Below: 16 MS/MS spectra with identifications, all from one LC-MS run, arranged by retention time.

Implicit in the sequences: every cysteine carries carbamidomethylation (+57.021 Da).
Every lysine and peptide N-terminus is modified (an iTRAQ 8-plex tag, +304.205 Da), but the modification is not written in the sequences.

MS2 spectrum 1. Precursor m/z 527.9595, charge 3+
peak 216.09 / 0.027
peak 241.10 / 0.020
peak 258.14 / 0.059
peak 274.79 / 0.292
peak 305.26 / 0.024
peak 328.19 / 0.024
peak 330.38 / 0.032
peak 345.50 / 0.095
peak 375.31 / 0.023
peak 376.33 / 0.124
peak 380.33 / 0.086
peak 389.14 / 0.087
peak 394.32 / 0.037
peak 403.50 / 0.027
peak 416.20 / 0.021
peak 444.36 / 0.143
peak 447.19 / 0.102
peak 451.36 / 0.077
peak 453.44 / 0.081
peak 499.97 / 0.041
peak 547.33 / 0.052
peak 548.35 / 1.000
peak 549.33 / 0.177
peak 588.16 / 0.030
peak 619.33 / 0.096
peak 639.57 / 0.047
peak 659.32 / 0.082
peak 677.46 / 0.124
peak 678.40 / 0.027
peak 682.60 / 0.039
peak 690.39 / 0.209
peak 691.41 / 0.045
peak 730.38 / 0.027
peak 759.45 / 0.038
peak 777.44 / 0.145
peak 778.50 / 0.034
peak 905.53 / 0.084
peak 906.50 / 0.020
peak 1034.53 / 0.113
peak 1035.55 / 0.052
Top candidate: AAGDASQEPK - very strong, 99%
Fragment annotation:
548.35 → y2
274.79 → y2^2
690.39 → b5
549.33 → y2+i
777.44 → b6
444.36 → b7-18^2
376.33 → b1
677.46 → y3
1034.53 → b8
447.19 → b2 or y5^2
619.33 → b4
389.14 → b6^2
380.33 → b6-18^2
905.53 → b7
453.44 → b7^2
451.36 → y1
1035.55 → b8+i
691.41 → b5+i
759.45 → b6-18
778.50 → b6+i
403.50 → y4^2
678.40 → y3+i
906.50 → b7+i

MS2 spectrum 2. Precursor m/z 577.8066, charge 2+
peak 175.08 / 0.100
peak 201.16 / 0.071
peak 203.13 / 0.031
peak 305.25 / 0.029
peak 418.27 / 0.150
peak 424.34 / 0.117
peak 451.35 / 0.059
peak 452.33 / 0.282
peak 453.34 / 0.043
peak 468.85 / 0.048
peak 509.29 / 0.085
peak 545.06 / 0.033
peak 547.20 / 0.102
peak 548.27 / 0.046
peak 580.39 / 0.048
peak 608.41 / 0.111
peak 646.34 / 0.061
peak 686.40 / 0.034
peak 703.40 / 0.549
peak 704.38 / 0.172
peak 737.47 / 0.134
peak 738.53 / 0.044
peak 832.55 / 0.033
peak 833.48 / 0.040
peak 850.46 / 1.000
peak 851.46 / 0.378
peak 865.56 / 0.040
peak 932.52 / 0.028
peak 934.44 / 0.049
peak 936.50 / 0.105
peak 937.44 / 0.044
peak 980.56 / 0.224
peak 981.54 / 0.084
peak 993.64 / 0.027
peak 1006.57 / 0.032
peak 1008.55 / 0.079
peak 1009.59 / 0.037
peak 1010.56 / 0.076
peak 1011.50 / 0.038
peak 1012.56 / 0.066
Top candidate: FGVEQDR - very strong, 99%
Fragment annotation:
703.40 → y6
452.33 → b1
980.56 → b6
704.38 → y6+i
418.27 → y3
737.47 → b4
424.34 → a1
608.41 → b3
547.20 → y4
175.08 → y1
509.29 → b2
981.54 → b6+i
646.34 → y5
580.39 → a3
548.27 → y4+i
738.53 → b4+i
453.34 → b1+i
865.56 → b5
686.40 → y6-17

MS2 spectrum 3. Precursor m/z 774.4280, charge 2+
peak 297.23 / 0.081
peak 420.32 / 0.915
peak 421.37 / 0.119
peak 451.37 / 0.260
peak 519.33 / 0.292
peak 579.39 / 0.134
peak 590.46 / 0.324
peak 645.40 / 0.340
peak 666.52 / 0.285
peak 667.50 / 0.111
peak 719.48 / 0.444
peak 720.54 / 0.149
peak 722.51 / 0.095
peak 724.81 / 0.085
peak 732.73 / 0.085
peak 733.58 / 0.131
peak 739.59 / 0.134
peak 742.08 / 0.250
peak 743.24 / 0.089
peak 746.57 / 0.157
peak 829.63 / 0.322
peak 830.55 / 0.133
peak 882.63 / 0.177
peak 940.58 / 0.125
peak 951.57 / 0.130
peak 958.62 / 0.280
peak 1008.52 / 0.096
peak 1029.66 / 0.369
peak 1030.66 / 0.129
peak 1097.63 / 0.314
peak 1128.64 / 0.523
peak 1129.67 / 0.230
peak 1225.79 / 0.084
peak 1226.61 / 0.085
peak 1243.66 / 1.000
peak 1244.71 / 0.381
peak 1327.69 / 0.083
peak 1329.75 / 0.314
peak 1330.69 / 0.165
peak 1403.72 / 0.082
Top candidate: DVAEYSGAK - very strong, 99%
Fragment annotation:
420.32 → b1
1128.64 → y8
719.48 → b4
1029.66 → y7
590.46 → b3
829.63 → y5
1097.63 → b8
519.33 → b2
666.52 → y4
958.62 → y6
451.37 → y1
1129.67 → y8+i
882.63 → b5
720.54 → b4+i
579.39 → y3
830.55 → y5+i
951.57 → b6-18
1030.66 → y7+i
940.58 → y6-18
421.37 → b1+i
667.50 → y4+i
1008.52 → b7-18

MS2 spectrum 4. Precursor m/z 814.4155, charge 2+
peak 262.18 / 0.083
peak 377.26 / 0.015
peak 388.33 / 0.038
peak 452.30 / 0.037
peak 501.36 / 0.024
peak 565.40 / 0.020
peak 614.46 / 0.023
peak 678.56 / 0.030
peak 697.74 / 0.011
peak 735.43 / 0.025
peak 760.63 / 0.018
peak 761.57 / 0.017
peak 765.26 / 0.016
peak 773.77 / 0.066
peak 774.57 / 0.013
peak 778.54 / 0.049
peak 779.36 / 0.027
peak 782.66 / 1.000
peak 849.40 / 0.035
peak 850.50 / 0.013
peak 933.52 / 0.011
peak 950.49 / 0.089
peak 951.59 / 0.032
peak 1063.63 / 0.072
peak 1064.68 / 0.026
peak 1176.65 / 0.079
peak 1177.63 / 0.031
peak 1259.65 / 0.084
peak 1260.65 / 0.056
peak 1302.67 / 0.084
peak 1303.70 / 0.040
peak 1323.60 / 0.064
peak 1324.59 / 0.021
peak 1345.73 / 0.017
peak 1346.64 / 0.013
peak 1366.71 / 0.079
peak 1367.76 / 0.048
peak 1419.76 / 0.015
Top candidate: M[Oxidation]LLTNTQEDSR - very strong, 99%
Fragment annotation:
950.49 → y8
262.18 → y2
1176.65 → y10
1366.71 → b9
1063.63 → y9
1367.76 → b9+i
452.30 → b1
849.40 → y7
951.59 → y8+i
1177.63 → y10+i
678.56 → b3
1064.68 → y9+i
735.43 → y6
565.40 → b2
377.26 → y3
850.50 → y7+i

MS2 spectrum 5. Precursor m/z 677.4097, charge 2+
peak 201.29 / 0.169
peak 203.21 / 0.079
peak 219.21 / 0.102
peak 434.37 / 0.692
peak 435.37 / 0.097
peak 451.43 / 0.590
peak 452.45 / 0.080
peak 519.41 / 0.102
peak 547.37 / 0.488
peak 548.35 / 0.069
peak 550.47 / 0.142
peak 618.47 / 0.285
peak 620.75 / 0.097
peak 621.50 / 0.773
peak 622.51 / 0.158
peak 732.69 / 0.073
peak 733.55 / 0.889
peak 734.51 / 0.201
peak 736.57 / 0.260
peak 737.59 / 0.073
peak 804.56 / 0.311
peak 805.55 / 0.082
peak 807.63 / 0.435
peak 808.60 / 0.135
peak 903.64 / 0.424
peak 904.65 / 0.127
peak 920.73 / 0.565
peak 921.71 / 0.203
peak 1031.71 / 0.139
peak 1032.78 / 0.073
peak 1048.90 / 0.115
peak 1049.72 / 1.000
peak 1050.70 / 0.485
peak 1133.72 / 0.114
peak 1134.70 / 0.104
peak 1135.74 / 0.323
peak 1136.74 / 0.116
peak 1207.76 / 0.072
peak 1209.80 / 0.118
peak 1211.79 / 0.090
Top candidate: EIADAVK - very strong, 99%
Fragment annotation:
733.55 → b4
621.50 → y3
434.37 → b1
451.43 → y1
920.73 → y6
547.37 → b2
807.63 → y5
903.64 → b6
804.56 → b5
618.47 → b3
736.57 → y4
921.71 → y6+i
734.51 → b4+i
622.51 → y3+i
550.47 → y2
808.60 → y5+i
904.65 → b6+i
519.41 → a2
435.37 → b1+i
805.55 → b5+i
452.45 → y1+i
737.59 → y4+i
548.35 → b2+i

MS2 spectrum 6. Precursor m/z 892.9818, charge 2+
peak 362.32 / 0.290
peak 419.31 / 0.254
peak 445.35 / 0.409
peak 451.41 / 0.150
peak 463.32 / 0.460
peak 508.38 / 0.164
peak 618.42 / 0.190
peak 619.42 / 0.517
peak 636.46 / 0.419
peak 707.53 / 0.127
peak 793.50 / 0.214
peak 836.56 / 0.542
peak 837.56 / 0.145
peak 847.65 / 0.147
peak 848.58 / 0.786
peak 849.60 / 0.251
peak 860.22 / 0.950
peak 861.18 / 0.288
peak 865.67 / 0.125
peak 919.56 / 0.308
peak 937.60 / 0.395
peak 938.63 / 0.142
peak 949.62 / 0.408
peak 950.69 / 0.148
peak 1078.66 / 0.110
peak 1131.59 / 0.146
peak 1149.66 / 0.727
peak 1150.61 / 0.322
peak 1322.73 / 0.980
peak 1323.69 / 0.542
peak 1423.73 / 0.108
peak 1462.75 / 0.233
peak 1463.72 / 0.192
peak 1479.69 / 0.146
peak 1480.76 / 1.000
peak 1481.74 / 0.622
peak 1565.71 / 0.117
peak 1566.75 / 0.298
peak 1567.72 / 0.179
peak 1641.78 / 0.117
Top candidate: GTPFETPDQGK - very strong, 99%
Fragment annotation:
1322.73 → y9
848.58 → y5
1149.66 → b8
836.56 → b5
1323.69 → y9+i
619.42 → y3-17
463.32 → b2
636.46 → y3
445.35 → b2-18
949.62 → y6
937.60 → b6
1150.61 → b8+i
919.56 → b6-18
362.32 → b1
849.60 → y5+i
618.42 → y3-18
508.38 → y2
451.41 → y1
950.69 → y6+i
1131.59 → b8-18
837.56 → b5+i
938.63 → b6+i
707.53 → b4
1078.66 → y7
1423.73 → y10

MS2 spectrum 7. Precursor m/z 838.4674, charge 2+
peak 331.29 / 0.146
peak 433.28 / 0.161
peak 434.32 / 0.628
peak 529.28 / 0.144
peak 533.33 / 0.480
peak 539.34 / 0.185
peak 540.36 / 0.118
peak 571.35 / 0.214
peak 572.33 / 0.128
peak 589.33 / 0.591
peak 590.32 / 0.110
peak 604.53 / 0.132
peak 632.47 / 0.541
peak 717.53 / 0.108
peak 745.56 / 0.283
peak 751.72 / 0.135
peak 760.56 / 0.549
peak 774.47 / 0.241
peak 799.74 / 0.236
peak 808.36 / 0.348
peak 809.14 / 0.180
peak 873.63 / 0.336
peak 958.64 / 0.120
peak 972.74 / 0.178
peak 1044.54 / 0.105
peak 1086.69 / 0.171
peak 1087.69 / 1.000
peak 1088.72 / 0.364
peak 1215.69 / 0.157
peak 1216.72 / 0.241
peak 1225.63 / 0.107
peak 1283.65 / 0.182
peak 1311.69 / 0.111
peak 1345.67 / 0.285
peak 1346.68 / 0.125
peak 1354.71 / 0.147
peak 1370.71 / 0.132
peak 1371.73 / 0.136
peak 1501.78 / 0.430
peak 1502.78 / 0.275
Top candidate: EVVLQVDEERR - very strong, 99%
Fragment annotation:
1087.69 → b7
434.32 → b1
589.33 → y4
632.47 → b3
533.33 → b2
1501.78 → b10
1088.72 → b7+i
873.63 → b5
1345.67 → b9
745.56 → b4
1502.78 → b10+i
1216.72 → b8
571.35 → y4-18
972.74 → b6
331.29 → y2
751.72 → b10^2
604.53 → a3
1346.68 → b9+i
590.32 → y4+i
717.53 → a4
1225.63 → y10-17
1044.54 → y8

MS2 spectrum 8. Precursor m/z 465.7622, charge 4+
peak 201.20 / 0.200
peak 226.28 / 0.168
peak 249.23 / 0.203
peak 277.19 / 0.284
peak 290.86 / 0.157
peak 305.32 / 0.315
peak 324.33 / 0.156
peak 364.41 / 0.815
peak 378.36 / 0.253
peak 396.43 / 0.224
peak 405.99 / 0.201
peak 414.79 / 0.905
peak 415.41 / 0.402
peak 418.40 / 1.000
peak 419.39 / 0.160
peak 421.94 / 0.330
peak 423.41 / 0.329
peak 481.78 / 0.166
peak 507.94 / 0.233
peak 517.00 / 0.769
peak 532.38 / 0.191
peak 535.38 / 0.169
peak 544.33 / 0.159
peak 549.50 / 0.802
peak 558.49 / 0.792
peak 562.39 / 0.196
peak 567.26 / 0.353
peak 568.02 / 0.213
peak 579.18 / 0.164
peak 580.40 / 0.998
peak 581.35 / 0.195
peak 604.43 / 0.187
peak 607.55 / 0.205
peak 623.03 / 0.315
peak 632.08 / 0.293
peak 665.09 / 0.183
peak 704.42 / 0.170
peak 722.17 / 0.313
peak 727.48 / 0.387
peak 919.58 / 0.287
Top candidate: LNDGSQITFEK - very strong, 99%
Fragment annotation:
418.40 → b1
580.40 → y2
414.79 → y4^2
364.41 → y3^2
558.49 → b8-18^2
517.00 → b7^2
727.48 → y3
567.26 → b8^2
722.17 → y10^2
632.08 → b9-18^2
919.58 → b6
507.94 → b7-18^2
396.43 → b5^2
607.55 → y8^2
562.39 → y2-18
581.35 → y2+i
532.38 → b2
665.09 → y9^2
704.42 → b4
535.38 → y6^2
226.28 → y1^2
579.18 → y7^2
419.39 → b1+i
290.86 → y2^2

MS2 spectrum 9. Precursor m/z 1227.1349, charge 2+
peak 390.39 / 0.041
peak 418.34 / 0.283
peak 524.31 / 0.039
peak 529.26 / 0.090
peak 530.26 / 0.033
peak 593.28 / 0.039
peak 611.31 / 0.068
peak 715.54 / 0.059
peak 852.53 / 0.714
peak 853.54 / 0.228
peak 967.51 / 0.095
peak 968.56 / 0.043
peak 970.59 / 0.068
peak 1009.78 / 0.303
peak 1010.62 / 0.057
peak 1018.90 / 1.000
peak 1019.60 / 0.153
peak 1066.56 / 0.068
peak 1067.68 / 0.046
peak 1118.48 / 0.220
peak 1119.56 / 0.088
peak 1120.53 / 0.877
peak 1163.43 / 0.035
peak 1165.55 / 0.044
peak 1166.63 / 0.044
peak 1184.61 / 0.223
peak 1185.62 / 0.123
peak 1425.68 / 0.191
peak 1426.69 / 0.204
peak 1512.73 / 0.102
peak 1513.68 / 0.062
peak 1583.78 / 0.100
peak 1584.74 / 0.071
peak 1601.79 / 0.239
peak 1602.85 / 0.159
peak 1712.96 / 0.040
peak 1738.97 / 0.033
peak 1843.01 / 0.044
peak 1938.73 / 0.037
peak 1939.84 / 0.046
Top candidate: LPPEEASPYVVDHGESGPLR - very strong, 99%
Fragment annotation:
1018.90 → y19^2
852.53 → y8 or b5-18
1009.78 → y19-18^2
418.34 → b1
1601.79 → b12
1426.69 → y13+i
1425.68 → y13
1602.85 → b12+i
1512.73 → y14
1583.78 → y15
967.51 → y9
529.26 → y5
1584.74 → y15+i
1066.56 → y10
1513.68 → y14+i
715.54 → y7
1067.68 → y10+i
1165.55 → y11
968.56 → y9+i
390.39 → a1
1712.96 → y16
530.26 → y5+i
1738.97 → b13

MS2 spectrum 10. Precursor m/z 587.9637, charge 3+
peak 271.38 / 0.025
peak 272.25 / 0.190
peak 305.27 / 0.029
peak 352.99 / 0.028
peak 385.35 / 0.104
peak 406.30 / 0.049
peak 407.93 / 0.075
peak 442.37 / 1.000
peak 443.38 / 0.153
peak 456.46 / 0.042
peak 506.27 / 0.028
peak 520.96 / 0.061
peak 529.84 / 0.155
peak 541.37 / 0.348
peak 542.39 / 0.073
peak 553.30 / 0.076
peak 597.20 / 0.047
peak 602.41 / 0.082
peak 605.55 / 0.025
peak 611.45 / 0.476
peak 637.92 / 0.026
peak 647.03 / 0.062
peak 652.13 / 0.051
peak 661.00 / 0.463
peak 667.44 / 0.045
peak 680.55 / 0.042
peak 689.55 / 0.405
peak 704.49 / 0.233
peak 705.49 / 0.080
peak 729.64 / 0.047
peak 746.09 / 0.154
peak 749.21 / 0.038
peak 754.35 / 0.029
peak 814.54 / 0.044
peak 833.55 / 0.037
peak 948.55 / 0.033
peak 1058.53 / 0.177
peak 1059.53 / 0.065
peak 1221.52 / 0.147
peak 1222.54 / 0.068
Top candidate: TFNM[Oxidation]DEYVGLPR - very strong, 99%
Fragment annotation:
442.37 → y4
611.45 → b7^2
661.00 → b8^2
689.55 → b9^2
541.37 → y5
704.49 → y6
272.25 → y2
1058.53 → b6
529.84 → b6^2
746.09 → b10^2
443.38 → y4+i
1221.52 → b7
385.35 → y3
602.41 → b7-18^2
705.49 → y6+i
553.30 → b2
542.39 → y5+i
1222.54 → b7+i
1059.53 → b6+i
520.96 → b6-18^2
406.30 → b1
667.44 → b3
814.54 → b4
680.55 → b9-18^2
833.55 → y7
948.55 → y8
352.99 → y6^2
271.38 → y5^2
605.55 → y10^2

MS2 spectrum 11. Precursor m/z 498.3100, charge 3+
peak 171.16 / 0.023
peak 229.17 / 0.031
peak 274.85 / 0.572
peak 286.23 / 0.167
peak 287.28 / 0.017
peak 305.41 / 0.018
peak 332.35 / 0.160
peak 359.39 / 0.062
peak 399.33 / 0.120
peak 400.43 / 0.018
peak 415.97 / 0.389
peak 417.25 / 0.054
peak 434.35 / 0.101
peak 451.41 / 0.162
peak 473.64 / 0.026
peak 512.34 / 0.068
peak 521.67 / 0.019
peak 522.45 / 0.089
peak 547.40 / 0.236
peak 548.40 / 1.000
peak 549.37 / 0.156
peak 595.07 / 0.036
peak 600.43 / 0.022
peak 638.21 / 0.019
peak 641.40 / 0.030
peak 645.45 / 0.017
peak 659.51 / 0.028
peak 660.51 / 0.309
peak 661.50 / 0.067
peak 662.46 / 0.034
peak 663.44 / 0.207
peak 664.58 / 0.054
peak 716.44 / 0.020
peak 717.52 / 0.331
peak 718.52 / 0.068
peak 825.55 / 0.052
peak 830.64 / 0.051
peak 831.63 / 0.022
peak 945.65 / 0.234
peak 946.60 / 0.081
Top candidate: EILGLDPK - very strong, 99%
Fragment annotation:
548.40 → y2
274.85 → y2^2
415.97 → b5^2
717.52 → b4
660.51 → b3
547.40 → b2
945.65 → b6
663.44 → y3
451.41 → y1
332.35 → y3^2
549.37 → y2+i
434.35 → b1
718.52 → b4+i
661.50 → b3+i
359.39 → b4^2
417.25 → y5^2
664.58 → y3+i
830.64 → b5
831.63 → b5+i

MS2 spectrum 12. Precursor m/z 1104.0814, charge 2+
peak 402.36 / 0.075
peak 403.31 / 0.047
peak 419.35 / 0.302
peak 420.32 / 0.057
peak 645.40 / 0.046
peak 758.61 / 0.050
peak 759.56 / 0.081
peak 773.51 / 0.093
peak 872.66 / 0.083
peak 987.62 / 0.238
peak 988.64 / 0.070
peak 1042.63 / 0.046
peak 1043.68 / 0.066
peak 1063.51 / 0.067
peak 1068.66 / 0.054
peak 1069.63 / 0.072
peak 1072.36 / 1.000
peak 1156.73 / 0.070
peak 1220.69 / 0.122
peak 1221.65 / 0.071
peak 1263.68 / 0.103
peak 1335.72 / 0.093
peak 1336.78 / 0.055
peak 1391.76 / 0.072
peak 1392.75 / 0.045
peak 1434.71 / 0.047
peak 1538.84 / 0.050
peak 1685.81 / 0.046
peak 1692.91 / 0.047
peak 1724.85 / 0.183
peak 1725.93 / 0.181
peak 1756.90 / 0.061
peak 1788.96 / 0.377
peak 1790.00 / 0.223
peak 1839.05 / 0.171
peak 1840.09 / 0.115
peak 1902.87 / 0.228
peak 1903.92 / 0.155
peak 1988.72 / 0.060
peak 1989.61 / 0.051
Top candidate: NPEQVDLYQFM[Oxidation]AK - very strong, 99%
Fragment annotation:
1788.96 → y12
419.35 → b1
987.62 → b6
1790.00 → y12+i
1220.69 → y7
1263.68 → b8
773.51 → b4
1335.72 → y8
872.66 → b5
1391.76 → b9
1221.65 → y7+i
988.64 → b6+i
1756.90 → b12
420.32 → b1+i
1336.78 → y8+i
1538.84 → b10
1434.71 → y9
645.40 → b3
1685.81 → b11
1392.75 → b9+i

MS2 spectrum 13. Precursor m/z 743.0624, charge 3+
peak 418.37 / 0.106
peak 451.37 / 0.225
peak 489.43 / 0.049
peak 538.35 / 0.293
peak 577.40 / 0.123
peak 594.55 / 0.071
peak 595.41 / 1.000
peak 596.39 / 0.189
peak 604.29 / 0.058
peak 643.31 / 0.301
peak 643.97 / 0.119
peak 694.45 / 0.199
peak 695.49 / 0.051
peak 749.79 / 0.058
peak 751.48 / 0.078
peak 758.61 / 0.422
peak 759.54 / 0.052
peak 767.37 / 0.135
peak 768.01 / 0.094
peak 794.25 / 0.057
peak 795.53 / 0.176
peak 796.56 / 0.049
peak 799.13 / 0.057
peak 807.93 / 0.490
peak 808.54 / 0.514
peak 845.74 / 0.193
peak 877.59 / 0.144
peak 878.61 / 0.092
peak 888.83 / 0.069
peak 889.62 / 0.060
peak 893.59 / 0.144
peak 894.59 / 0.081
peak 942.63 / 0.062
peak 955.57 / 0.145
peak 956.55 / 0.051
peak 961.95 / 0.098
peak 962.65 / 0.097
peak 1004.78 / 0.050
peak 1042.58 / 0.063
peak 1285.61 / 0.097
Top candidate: IADFGFSNEFTVGSK - very strong, 99%
Fragment annotation:
595.41 → y3
808.54 → b5
807.93 → b12-18^2
758.61 → b11-18^2
643.31 → b9^2
538.35 → y2
451.37 → y1
694.45 → y4
845.74 → b13^2
596.39 → y3+i
795.53 → y5
955.57 → b6
767.37 → b11^2
577.40 → y3-18
418.37 → b1
1285.61 → b9
751.48 → b4
1042.58 → b7
942.63 → y6
604.29 → b3
695.49 → y4+i
956.55 → b6+i
796.56 → y5+i
489.43 → b2

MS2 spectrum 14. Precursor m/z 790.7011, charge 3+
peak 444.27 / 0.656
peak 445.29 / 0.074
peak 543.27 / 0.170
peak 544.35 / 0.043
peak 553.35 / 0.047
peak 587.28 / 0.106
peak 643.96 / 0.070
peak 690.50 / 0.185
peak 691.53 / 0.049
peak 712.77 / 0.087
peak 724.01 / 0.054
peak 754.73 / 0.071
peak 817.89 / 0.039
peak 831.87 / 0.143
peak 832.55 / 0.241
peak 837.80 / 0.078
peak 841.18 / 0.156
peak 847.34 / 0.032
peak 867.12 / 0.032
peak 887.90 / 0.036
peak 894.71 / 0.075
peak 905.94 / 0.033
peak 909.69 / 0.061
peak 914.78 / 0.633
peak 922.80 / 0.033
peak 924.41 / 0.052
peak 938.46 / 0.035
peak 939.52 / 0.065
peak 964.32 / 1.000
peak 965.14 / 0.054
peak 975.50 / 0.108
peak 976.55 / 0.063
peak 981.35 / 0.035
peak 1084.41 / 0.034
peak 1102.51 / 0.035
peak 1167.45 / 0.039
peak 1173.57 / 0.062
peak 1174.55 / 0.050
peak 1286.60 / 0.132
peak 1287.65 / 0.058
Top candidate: TM[Oxidation]PCEYALCSFFVPGDR - very strong, 99%
Fragment annotation:
964.32 → b13^2
444.27 → y4
914.78 → b12^2
690.50 → y6
543.27 → y5
841.18 → b11^2
831.87 → b11-18^2
1286.60 → b8
587.28 → b7^2
445.29 → y4+i
643.96 → b8^2
939.52 → b5
1173.57 → b7
909.69 → y15^2
1287.65 → b8+i
724.01 → b9^2
924.41 → y8
1174.55 → b7+i
691.53 → y6+i
553.35 → b2
544.35 → y5+i
1102.51 → b6

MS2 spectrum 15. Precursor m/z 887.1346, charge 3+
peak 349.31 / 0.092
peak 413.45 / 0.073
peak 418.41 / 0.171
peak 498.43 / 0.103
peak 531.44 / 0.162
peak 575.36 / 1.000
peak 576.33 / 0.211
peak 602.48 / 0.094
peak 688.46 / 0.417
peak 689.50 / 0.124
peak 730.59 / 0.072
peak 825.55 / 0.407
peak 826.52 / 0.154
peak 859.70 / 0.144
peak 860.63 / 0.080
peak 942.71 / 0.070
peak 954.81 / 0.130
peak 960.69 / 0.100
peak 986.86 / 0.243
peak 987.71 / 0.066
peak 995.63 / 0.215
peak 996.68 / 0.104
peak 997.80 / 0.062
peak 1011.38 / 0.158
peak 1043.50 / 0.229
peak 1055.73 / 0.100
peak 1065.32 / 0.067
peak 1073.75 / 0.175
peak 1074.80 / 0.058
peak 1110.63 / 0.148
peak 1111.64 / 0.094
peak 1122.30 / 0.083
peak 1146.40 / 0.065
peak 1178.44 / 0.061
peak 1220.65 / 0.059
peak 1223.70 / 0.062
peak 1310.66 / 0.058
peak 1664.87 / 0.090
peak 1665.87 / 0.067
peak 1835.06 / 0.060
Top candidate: LIAQETIM[Oxidation]ESLDGLHLPESSR - very strong, 99%
Fragment annotation:
575.36 → y5
688.46 → y6
825.55 → y7
986.86 → b15^2
1043.50 → b16^2
995.63 → y9
576.33 → y5+i
1073.75 → b7
418.41 → b1
531.44 → b2
826.52 → y7+i
1110.63 → y10
859.70 → b5
689.50 → y6+i
996.68 → y9+i
498.43 → y9^2
1055.73 → b7-18
960.69 → b6
1111.64 → y10+i
602.48 → b3
349.31 → y3
1664.87 → b12
860.63 → b5+i
413.45 → y7^2
730.59 → b4
942.71 → b6-18
1065.32 → y19^2
1665.87 → b12+i
1223.70 → y11
1835.06 → b14
1220.65 → b8
1074.80 → b7+i
1310.66 → y12

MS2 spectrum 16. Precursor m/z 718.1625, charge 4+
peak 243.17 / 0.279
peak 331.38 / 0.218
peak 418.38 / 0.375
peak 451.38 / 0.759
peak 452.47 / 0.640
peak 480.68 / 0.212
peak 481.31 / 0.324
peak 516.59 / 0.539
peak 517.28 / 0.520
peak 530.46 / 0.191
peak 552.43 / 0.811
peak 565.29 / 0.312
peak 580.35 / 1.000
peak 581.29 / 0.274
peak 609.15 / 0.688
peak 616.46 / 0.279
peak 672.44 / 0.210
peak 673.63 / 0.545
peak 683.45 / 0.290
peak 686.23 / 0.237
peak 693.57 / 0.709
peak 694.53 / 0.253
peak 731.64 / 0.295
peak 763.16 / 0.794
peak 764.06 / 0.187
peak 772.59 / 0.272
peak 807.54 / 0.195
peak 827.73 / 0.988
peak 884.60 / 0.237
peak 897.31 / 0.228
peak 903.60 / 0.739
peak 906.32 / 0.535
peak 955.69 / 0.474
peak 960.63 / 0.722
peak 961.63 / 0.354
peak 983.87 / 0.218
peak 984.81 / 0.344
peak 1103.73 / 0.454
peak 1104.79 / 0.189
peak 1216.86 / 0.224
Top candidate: LVVSSLEALESCFAVGPIIEK - very strong, 99%
Fragment annotation:
580.35 → y2
827.73 → y12^2
763.16 → y11^2
451.38 → y1
903.60 → y5 or b6
960.63 → y6
693.57 → y3
673.63 → b10^2
906.32 → b14^2
517.28 → b2
955.69 → b15^2
1103.73 → b8
418.38 → b1
961.63 → y6+i
616.46 → b3
581.29 → y2+i
772.59 → b5-18
694.53 → y3+i
1216.86 → b9
983.87 → y15^2 or b16^2
530.46 → y7^2
1104.79 → b8+i

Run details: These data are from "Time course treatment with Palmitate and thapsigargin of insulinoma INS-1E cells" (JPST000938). The sample derives from Rattus rattus. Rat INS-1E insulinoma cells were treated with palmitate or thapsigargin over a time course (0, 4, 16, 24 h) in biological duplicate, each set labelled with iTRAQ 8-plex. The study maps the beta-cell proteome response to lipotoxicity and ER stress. Conditions of this sample: material: INS-1E insulinoma cells; strain: INS-1E. The proteins were cleaved with trypsin. The fragmentation method was CID, and the measurements were made on LTQ Orbitrap Velos. Fragments were measured at unit resolution, so match them within 0.5 m/z.